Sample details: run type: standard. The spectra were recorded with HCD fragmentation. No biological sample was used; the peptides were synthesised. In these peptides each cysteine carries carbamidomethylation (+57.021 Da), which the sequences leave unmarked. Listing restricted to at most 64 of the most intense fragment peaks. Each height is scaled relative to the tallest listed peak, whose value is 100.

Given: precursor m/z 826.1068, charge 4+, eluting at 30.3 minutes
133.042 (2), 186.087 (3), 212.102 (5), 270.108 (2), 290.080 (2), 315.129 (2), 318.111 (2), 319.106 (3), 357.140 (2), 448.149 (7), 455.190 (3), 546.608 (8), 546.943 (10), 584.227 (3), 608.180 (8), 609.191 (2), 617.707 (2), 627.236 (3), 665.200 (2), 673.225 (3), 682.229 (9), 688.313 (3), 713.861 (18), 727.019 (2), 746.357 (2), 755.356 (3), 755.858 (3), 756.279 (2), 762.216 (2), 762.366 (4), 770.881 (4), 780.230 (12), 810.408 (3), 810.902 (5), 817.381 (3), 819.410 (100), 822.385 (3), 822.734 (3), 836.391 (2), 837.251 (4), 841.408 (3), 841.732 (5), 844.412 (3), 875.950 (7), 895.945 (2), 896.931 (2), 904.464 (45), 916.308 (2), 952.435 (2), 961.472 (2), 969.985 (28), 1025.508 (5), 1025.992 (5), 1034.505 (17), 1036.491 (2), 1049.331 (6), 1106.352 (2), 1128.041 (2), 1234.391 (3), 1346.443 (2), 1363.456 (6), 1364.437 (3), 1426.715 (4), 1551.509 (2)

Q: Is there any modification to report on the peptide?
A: No modifications to list.

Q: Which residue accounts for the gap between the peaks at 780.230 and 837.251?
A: The peaks are 57.021 apart, matching glycine (G) with residue mass 57.021.

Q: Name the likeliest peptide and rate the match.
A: {"TGCECGDGPDGQEMGLPNPEEVKRPEEGEK": "firm"}

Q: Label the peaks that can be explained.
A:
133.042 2 C(cam) immonium
186.087 3 int(GQ)
212.102 5 int(PN)
270.108 2 int(DGP)
290.080 2 int(CE)
315.129 2 int(GQE)
318.111 2 int(EMG)
319.106 3 b3
357.140 2 unknown
448.149 7 b4
455.190 3 unknown
546.608 8 y14^3+
546.943 10 y14^3+ M+1
584.227 3 unknown
608.180 8 b5
609.191 2 unknown
617.707 2 unknown
627.236 3 unknown
665.200 2 b6
673.225 3 unknown
682.229 9 unknown
688.313 3 y6
713.861 18 y12^2+
727.019 2 unknown
746.357 2 unknown
755.356 3 unknown
755.858 3 unknown
756.279 2 unknown
762.216 2 b7-18
762.366 4 y13-17^2+
770.881 4 y13^2+
780.230 12 b7
810.408 3 y14-18^2+
810.902 5 y14-17^2+
817.381 3 unknown
819.410 100 y14^2+
822.385 3 y22^3+
822.734 3 unknown
836.391 2 unknown
837.251 4 b8
841.408 3 y23^3+
841.732 5 unknown
844.412 3 y7
875.950 7 y15^2+
895.945 2 y16-17^2+
896.931 2 unknown
904.464 45 y16^2+
916.308 2 unknown
952.435 2 unknown
961.472 2 y17-17^2+
969.985 28 y17^2+
1025.508 5 y18-18^2+
1025.992 5 y18-17^2+
1034.505 17 y18^2+
1036.491 2 unknown
1049.331 6 b10
1106.352 2 b11
1128.041 2 unknown
1234.391 3 b12
1346.443 2 unknown
1363.456 6 b13
1364.437 3 unknown
1426.715 4 y12
1551.509 2 b15

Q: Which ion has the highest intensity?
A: m/z 819.410 is identified as y14^2+, representing the last 14 residues (PNPEEVKRPEEGEK), charge 2+.

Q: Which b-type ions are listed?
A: b3, b4, b5, b6, b7, b8, b10, b11, b12, b13 and b15.

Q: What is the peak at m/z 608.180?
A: The peak at m/z 608.180 is assigned to b5, which represents the first 5 residues (TGCEC), charge 1+.